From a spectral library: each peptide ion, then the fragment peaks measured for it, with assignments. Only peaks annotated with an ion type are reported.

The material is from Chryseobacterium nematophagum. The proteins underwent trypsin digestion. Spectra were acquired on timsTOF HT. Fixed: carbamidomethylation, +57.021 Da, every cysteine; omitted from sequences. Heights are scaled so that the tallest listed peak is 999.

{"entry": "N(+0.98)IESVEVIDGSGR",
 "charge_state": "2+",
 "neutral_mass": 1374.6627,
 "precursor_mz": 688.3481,
 "peak_mz": [201.123,301.162,358.158,376.193,427.181,445.193,457.239,491.221,526.253,544.265,604.304,645.307,655.297,673.307,685.370,703.376,772.369,814.404,832.419,931.490,1018.512,1147.555],
 "rel": [46,58,76,239,239,124,52,313,328,66,747,64,80,153,48,457,95,262,999,228,344,259],
 "annotation": ["a2","y3-18","b3","y4","b4-18","b4","y9-18^2","y5","b5-18","b5","y6","a6","b6-18","b6","y7-18","y7","b7","y8-18","y8","y9","y10","y11"]}
Confidence in the match: 90%